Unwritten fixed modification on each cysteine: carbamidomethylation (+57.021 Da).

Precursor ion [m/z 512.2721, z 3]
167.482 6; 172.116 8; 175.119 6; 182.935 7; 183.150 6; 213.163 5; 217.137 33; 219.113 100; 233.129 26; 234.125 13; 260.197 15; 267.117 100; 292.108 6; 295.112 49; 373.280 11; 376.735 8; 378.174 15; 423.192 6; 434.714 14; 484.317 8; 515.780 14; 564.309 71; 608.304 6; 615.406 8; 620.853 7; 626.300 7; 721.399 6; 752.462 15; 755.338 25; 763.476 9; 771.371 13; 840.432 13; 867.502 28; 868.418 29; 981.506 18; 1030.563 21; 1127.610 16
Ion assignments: 260.197 -> y2, 373.280 -> y3, 615.406 -> y5, 752.462 -> y6, 376.735 -> y6^2, 867.502 -> y7, 1030.563 -> y8, 515.780 -> y8^2, 1127.610 -> y9, 564.309 -> y9^2, 620.853 -> y10^2, 295.112 -> b2, 484.317 -> y4-H2O, 267.117 -> a2, 755.338 -> internal PYDHLE
Candidate: YMIPYDHLELIK (99%)
PTMs: none; Calculated monoisotopic mass: 1533.7901 Da; Precursor mass error: +2.8 ppm; Matched intensity: 53%; Cleavages seen: 8 of 11; Measured neutral mass: 1533.794 Da; Residues the ladder does not order: Y1-M2, L8-E9, I11-K12

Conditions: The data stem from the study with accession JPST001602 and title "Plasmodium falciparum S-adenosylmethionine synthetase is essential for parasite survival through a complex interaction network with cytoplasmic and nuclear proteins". Experimental condition: organism: Plasmodium falciparum; strain: NF54; extract: streptavidin pull-down of biotinylated proteins; method: nanoLC-MS/MS Orbitrap Exploris 480 DDA positive mode. Proteolytic enzyme: trypsin. Precursor fragmentation: HCD.